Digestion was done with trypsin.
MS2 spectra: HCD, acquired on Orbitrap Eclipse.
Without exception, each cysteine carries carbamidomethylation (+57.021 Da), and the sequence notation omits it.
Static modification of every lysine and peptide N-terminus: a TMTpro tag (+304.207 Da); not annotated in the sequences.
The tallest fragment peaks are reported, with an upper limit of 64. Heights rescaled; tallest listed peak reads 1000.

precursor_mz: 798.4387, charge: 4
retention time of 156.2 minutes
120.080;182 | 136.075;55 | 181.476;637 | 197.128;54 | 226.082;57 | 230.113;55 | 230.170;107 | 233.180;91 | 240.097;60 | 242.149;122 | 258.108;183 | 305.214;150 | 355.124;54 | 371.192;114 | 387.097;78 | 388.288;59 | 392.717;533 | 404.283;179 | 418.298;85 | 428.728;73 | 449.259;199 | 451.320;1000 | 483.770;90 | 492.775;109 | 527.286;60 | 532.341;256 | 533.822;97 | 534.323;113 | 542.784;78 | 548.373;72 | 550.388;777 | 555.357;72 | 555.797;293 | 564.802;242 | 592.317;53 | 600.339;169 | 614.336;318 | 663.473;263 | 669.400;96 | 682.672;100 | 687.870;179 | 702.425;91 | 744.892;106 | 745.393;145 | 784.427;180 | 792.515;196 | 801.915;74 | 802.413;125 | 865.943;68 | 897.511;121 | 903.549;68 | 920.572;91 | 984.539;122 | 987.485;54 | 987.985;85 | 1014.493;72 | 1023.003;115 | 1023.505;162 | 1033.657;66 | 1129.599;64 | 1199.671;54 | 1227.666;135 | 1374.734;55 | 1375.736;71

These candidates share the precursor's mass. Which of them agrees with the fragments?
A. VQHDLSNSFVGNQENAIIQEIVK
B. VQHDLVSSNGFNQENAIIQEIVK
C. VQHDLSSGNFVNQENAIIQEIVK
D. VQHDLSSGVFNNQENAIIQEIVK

VQHDLSSGVFNNQENAIIQEIVK, candidate D. The matched b and y ions number 20 for A, 18 for B, 21 for C and 25 for D.

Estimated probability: 99%
Explained peaks:
120.080  F immonium
230.113  QE-CO internal
240.097  QE-H2O internal
242.149  IQ internal
258.108  QE internal
305.214  intact tag
371.192  IQE internal
392.717  b4++
404.283  b1
449.259  b5++
451.320  y1
483.770  b6-H2O++
492.775  b6++
527.286  b7-H2O++
532.341  b2
550.388  y2
555.797  b8-H2O++
564.802  b8++
614.336  b9++
663.473  y3
669.400  b3
687.870  b10++
744.892  b11++
745.393  b11++ isotope
784.427  b4
792.515  y4
801.915  b12++
802.413  b12++ isotope
865.943  b13++
897.511  b5
903.549  y5-NH3
920.572  y5
984.539  b6
987.485  b15++
987.985  b15++ isotope
1014.493  b16-NH3++
1023.003  b16++
1023.505  b16++ isotope
1033.657  y6
1199.671  a9
1227.666  b9
1374.734  b10
1375.736  b10 isotope